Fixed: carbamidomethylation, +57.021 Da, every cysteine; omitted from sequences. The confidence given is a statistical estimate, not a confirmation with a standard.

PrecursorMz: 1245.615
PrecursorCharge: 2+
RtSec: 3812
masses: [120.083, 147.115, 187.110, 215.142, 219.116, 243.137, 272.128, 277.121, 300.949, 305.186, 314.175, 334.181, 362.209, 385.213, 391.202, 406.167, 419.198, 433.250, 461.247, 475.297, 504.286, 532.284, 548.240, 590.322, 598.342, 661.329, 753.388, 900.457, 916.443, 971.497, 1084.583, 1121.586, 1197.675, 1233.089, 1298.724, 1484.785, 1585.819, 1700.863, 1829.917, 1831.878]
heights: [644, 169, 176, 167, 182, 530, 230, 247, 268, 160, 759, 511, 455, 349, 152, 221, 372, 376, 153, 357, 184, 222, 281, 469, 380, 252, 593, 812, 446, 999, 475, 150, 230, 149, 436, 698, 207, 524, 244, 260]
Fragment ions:
  120.083 imm. F
  147.115 y1
  215.142 a2
  219.116 int AF
  243.137 b2
  272.128 int EAA
  277.121 int FE
  305.186 y3
  314.175 b3
  362.209 y4
  385.213 b4
  406.167 int FEE
  419.198 int EAAF
  475.297 y5
  504.286 a5
  532.284 b5
  590.322 y6
  661.329 b6
  753.388 y7
  900.457 y8
  971.497 y9
  1084.583 y10
  1197.675 y11
  1298.724 y12
  1484.785 y14
  1700.863 y16
  1829.917 y17
Candidate peptides: {"IEAAFEEN(+0.98)TGETLLAFYDLGSAK": "confident"}
Mods: deamidation on N8; Elemental formula: C112H168N24O40; Monoisotopic mass: 2489.1850 Da; Matched intensity: 76%; Stretches of unproven order: I1-E2, N8-T9, G10-E11, S21-A22

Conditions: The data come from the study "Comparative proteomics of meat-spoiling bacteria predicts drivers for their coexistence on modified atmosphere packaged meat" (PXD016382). The protein sample was treated with trypsin for digestion. Peptides were fragmented with HCD and the spectra were recorded on Q Exactive HF-X.